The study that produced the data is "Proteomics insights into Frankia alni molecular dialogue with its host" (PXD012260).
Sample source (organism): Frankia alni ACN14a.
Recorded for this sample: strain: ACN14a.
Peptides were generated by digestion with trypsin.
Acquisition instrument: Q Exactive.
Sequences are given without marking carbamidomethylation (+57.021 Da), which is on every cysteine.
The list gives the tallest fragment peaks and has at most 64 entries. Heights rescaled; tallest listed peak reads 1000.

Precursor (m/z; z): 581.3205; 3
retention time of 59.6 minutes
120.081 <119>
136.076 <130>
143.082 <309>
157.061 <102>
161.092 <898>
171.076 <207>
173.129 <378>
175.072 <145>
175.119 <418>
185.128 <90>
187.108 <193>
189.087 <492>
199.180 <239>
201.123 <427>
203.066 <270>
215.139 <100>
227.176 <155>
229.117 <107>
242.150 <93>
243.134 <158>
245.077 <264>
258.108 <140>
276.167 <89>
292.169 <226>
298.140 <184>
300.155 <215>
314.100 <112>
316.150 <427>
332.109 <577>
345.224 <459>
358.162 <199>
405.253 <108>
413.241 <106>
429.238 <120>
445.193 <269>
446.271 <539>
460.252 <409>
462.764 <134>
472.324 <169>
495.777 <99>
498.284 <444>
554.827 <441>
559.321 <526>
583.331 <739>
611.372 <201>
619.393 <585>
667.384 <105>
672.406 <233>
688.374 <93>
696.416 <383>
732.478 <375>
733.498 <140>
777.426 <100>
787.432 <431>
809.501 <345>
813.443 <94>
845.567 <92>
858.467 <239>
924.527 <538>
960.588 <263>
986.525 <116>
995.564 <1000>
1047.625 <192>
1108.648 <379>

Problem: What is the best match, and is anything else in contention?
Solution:
#1 SLLQTAAAGAADLVDGLR - firm

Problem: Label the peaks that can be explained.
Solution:
mz,ion
173.129,a2
175.119,y1
201.123,b2
258.108,int AAD
300.155,int ADL
345.224,y3
460.252,y4
559.321,y5
667.384,b7-H2O
672.406,y6
787.432,y7
813.443,b9
858.467,y8
986.525,y10
Another precursor seems to contribute: LSDLLFILAR [z=2] - b3 316.150, b4 429.238, y4 472.324, y5 619.393, y6 732.478, y7 845.567, y8 960.588, y9 1047.625